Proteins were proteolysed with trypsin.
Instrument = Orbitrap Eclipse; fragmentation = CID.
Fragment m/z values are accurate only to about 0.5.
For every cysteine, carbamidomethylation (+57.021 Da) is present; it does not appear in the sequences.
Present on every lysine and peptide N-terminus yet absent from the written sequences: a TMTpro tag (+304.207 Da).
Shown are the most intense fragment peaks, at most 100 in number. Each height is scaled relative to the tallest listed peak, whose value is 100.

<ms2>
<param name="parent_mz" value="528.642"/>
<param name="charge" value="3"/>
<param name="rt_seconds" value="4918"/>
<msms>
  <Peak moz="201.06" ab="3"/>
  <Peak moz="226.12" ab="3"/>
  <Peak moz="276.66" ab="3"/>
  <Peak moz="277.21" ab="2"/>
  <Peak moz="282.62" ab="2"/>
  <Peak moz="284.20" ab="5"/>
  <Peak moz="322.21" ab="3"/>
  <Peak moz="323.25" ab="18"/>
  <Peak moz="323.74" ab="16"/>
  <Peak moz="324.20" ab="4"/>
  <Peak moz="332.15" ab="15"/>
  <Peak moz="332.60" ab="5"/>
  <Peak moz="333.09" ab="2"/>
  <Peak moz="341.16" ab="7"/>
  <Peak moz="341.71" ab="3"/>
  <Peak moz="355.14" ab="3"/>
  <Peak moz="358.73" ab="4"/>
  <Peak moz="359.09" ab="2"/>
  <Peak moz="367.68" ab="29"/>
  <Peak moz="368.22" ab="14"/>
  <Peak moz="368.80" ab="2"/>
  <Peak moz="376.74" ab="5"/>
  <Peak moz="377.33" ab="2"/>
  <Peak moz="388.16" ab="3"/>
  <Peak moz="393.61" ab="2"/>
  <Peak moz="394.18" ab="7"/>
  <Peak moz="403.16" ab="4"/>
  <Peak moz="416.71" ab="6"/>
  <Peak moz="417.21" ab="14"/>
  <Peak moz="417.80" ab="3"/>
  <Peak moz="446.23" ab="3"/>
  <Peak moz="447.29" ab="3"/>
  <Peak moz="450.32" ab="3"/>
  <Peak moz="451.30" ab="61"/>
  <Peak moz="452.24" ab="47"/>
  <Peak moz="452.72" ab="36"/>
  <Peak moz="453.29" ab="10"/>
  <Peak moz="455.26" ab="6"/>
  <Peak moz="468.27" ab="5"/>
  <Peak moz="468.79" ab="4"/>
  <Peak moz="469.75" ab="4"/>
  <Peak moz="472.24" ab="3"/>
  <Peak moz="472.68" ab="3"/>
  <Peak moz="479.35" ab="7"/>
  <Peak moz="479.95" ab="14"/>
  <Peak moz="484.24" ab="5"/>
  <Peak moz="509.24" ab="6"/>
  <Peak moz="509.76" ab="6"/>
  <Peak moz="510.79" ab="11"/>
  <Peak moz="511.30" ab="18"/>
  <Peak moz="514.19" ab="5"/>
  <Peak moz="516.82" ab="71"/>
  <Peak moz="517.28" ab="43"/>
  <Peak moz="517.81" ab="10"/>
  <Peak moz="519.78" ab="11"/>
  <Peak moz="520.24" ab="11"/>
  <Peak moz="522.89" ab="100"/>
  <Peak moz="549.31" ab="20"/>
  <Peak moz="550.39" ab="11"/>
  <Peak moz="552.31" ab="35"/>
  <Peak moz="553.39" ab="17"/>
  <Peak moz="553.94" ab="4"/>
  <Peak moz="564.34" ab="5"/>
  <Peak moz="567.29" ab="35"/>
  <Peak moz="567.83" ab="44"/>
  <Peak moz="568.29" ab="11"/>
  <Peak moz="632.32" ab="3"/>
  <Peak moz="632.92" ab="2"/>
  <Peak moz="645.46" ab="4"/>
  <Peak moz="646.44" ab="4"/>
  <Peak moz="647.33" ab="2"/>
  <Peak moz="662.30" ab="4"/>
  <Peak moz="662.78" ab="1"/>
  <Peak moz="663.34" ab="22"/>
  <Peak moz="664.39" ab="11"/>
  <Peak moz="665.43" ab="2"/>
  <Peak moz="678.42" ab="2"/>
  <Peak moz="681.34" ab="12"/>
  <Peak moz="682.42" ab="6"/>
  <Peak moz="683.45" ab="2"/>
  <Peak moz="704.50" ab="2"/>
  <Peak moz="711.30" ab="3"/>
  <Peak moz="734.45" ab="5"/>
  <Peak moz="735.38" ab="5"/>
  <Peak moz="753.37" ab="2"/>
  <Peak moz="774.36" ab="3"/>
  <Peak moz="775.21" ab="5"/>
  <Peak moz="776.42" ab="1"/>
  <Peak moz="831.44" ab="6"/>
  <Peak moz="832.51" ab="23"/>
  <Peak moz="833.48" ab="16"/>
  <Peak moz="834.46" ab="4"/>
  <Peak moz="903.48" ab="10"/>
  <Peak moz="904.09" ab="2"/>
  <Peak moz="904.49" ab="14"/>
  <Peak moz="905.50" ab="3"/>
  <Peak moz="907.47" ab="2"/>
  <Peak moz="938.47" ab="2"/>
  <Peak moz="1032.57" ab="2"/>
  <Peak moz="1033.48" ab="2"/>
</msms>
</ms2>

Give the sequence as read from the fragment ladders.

The neutral mass calculated from the precursor m/z 528.642 and charge 3+ is 1582.904 Da.

Start at 19.018 (water plus a proton) and follow the y series from the C-terminus:
y1 451.30: +432.28 = K(+304.21)
y2 552.31: +101.01 = T
y3 681.34: +129.03 = E
y5 938.47: +257.13 = a gap (could be A + W, or C(+57.02) + P, or E + Q, or R + T, in either order)
Last y ion to whole peptide (MH+): 645.44 = a gap of unknown composition

b ions read from the N-terminal end; the starting point is a proton (1.007):
b2 549.31: +548.30 = a gap (could be D + E, or F + P, or L/I + M, or M(+15.99) + P, after taking off the terminal +304.21, in either order)
b3 646.44: +97.13 = P
b4 832.51: +186.07 = W
b5 903.48: +70.97 = A
b6 1032.57: +129.09 = E
The whole peptide (MH+ - H2O) lies 533.33 above the last b ion, matching a gap (could be K(+304.21) + T, in either order)

From these steps alone: <548.30>PWAETK.

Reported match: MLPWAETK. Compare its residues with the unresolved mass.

- [TMTpro]-ML: calculated 548.332, observed 548.30
The whole peptide comes to 1582.904 Da, against 1582.904 measured.

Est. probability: 0.99
Peak identities: b(3)^2+ 323.74 | y(4)-H2O^2+ 367.68 | y(4)^2+ 376.74 | b(4)^2+ 417.21 | y(1) 451.30 | b(5)^2+ 452.72 | y(5)^2+ 469.75 | b(6)^2+ 516.82 | precursor-H2O^3+ 522.89 | b(2) 549.31 | y(2) 552.31 | y(2) iso1 553.39 | b(7)^2+ 567.29 | b(3) 646.44 | b(3) iso1 647.33 | y(3)-H2O 663.34 | y(3) 681.34 | y(3) iso1 682.42 | b(4) 832.51 | b(4) iso1 833.48 | b(5) 903.48 | y(5) 938.47 | b(6) 1032.57